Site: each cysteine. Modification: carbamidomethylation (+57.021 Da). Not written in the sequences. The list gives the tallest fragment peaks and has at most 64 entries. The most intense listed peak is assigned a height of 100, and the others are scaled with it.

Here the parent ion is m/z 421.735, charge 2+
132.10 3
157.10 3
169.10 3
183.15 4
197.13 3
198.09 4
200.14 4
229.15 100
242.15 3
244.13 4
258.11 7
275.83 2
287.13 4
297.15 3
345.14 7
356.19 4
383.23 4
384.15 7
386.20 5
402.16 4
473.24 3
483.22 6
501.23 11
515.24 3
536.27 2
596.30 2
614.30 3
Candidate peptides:
1) VGSAADIPI 99%
Mods: none
Matched intensity: 76%
Backbone bonds with an ion: 6 of 8
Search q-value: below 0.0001
Taxon: Homo sapiens
Observed mass: 841.455 Da
Peptide ends: one end was not made by the enzyme
Fragment matches: y(1) (132.10); b(2) (157.10); y(2) (229.15); b(3) (244.13); int(AAD) (258.11); int(GSAA) (287.13); b(4)-H2O (297.15); int(SAAD) (345.14); b(5) (386.20); a(6) (473.24); b(6)-H2O (483.22); b(6) (501.23); b(7)-H2O (596.30)

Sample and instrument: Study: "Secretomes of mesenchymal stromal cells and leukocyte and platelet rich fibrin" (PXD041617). The sample comes from Homo sapiens. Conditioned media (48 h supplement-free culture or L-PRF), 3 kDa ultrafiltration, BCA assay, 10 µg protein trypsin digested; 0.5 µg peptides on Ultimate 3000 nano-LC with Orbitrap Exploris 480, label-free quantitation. Protease used: trypsin. Fragmentation was done with HCD.